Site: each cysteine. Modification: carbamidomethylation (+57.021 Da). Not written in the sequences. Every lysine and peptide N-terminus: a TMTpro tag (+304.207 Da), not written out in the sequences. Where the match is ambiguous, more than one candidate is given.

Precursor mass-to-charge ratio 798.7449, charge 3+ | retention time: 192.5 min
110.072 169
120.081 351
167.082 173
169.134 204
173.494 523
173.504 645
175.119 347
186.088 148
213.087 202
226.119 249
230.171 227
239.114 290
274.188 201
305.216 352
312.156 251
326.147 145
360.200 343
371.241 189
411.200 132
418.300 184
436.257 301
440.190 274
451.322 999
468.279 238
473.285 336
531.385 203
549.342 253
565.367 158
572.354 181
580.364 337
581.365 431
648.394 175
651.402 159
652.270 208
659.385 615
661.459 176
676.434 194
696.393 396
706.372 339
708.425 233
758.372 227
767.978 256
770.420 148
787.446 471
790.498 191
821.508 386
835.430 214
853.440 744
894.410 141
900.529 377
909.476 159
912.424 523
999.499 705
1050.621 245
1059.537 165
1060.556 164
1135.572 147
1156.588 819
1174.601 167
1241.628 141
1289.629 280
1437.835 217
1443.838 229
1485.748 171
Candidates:
- LTEMETMQSQLM(ox)AEK, probability 40%
- LTEM(ox)ETMQSQLMAEK, probability 35%
- LTEMETM(ox)QSQLMAEK, probability 15%
These differ only in where the modification sits.
From protein: Myosin-9 (Myh9, Q8VDD5); Location: 868-882; Taxon: Mus musculus; Measured neutral mass: 2393.213 Da
Labelled peaks (top candidate):
y1+: 451.322
tag ion: 305.216
y2+: 580.364
b1+: 418.300
b3+: 648.394
y3+: 651.402

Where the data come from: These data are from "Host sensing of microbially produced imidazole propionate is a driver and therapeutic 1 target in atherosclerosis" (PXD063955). Sample species: Mus musculus. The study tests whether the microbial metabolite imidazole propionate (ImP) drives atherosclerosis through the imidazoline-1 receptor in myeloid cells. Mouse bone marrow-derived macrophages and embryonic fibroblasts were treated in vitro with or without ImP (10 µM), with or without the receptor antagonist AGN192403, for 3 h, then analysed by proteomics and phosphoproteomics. The digest was prepared with trypsin. How were the spectra acquired? On Orbitrap Fusion, using HCD.